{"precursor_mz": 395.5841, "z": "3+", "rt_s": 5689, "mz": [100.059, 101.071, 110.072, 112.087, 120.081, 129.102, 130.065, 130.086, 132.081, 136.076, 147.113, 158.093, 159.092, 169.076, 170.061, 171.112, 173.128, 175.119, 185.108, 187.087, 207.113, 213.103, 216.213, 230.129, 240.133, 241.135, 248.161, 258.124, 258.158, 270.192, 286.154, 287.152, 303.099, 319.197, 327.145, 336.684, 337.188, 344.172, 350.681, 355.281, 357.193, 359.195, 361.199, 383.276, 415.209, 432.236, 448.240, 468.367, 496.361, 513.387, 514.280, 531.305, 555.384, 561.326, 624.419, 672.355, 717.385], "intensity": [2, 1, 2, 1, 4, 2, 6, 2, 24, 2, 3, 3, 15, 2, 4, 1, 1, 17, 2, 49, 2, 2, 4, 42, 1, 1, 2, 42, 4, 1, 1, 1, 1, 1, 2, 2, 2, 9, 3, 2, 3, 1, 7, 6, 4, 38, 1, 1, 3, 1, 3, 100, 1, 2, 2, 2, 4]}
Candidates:
  RLLLQLEATK (prob. 90%)
PTMs: none
Formula: C53H97N15O15
Theoretical neutral mass: 1183.7289 Da
Mass error: +1.4 ppm
Backbone bonds with an ion: 8 of 9
Taxon: Homo sapiens
Precursor neutral mass: 1183.730 Da
Stretches of unproven order: R1-L2
Identified fragments:
- imm. Q, 101.071
- imm. R-NH3, 112.087
- y1-H2O, 129.102
- y1-NH3, 130.086
- y1, 147.113
- y2, 248.161
- b2, 270.192
- y3, 319.197
- y6-NH3++, 336.684
- a3, 355.281
- b3, 383.276
- y4, 448.240
- a4, 468.367
- b4, 496.361
- y5, 561.326
- b5, 624.419
- y6-NH3, 672.355

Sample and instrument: Organism of origin: Homo sapiens. The sample: material: brain tissue; clinical group: idiopathic Parkinson's disease. Proteolytic enzyme: trypsin. Instrument: Q Exactive HF (fragmentation by HCD).